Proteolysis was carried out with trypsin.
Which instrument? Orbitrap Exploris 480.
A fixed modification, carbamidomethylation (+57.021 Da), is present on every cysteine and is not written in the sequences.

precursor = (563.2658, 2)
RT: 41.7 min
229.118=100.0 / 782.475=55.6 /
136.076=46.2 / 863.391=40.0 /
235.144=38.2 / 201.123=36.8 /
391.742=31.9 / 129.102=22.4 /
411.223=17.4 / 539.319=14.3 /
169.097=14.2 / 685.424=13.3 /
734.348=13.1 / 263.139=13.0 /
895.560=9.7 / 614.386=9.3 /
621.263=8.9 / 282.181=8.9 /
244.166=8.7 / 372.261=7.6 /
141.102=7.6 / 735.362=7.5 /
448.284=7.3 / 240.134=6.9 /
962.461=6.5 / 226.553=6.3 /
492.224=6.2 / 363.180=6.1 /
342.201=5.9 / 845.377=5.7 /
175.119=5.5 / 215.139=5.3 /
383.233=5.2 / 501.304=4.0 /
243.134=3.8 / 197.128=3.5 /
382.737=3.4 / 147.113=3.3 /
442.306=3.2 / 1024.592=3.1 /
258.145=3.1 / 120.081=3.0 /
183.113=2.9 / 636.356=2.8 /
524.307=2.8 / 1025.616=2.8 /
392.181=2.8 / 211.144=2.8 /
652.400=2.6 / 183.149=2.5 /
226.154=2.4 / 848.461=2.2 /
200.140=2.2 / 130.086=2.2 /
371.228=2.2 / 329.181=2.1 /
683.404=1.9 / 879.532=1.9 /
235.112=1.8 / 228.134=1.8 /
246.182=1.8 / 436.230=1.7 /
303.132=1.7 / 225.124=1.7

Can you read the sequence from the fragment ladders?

The precursor at m/z 563.2658, charge 2+, has a neutral mass of 1124.517 Da.

y ladder, starting at 19.018 for water plus a proton, read from the C-terminus:
y1 175.119: +156.101 = R
y3 363.180: +188.061 = possibly G + M, or S + T (order not shown)
y4 492.224: +129.044 = E
y5 621.263: +129.039 = E
y6 734.348: +113.085 = L/I
y7 863.391: +129.043 = E
y8 962.461: +99.070 = V
The gap from the last y ion to the whole peptide (MH+) is 163.06, which corresponds to Y

b series read N-terminus first; origin at a proton (1.007):
b2 263.139: +262.132 = possibly V + Y (order not shown)
b3 392.181: +129.042 = E

The steps fix YVELEE(188.061 Da)R, where a mass stands for residues that they leave open. Any L could be I.

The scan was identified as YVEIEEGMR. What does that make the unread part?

The gap of 188.061 is GM, calculated 188.062.
Total: 1124.517 Da calculated, 1124.517 Da from the precursor.

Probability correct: 0.99
Peak assignments:
136.076 imm Y
175.119 y1
235.144 a2
263.139 b2
342.201 int(VEI)
363.180 y3
392.181 b3
492.224 y4
621.263 y5
734.348 y6
845.377 y7-H2O
863.391 y7
962.461 y8